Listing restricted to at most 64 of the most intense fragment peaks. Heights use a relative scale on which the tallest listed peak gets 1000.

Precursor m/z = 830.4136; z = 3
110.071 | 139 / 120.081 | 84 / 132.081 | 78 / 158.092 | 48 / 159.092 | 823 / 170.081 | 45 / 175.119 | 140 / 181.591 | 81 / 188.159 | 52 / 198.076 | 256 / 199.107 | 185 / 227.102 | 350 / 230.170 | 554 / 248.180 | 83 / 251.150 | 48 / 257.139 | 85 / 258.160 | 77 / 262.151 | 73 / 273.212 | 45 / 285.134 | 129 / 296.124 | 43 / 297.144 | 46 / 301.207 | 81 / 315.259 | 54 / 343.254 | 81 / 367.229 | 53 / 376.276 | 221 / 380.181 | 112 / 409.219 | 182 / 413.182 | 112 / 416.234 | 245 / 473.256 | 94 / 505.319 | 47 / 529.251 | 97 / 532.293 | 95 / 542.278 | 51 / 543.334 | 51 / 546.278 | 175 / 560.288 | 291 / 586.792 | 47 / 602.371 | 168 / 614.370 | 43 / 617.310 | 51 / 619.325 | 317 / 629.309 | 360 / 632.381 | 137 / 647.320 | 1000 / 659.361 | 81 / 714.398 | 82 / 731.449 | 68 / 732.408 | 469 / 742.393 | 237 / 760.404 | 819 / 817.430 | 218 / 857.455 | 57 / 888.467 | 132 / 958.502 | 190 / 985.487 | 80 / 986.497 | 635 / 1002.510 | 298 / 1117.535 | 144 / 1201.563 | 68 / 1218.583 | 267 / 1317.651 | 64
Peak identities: 647.320 b5+, 159.092 imm(W), 760.404 b6+, 986.497 b8+, 230.170 tag ion, 732.408 a6+, 629.309 b5-H2O+, 227.102 PE internal, 619.325 a5+, 1002.510 y9+, 560.288 b4+, 1218.583 y11+, 416.234 b2+, 742.393 b6-H2O+, 817.430 y7+, 958.502 a8+, 199.107 PE-CO internal, 409.219 y3+, 546.278 y4+, 1117.535 y10+, 175.119 y1+, 110.071 imm(H), 888.467 y8+, 285.134 HF internal, 413.182 PEW internal, 529.251 y4-NH3+, 532.293 a4+, 473.256 b3+, 257.139 HF-CO internal, 120.081 imm(F), 301.207 b1+, 659.361 y5+, 985.487 y9-NH3+, 262.151 y2+, 1201.563 y11-NH3+, 1317.651 y12+, 857.455 b7+, 542.278 b4-H2O+, 158.092 y1-NH3+, 251.150 LH internal, 273.212 a1+
Leading candidate: [TMT6plex]-ADGSSLPEWVTDNAGTLHFSR
Conf.: moderate
Also possible: [TMT6plex]-ADGSSLPEWVTDNATGLHFSR (very weak)
Two adjacent residues could be the other way round.

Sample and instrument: The sample is from Sus scrofa domesticus. Proteolysis was carried out with trypsin. Mass spectrometer Orbitrap Fusion Lumos, fragmentation HCD.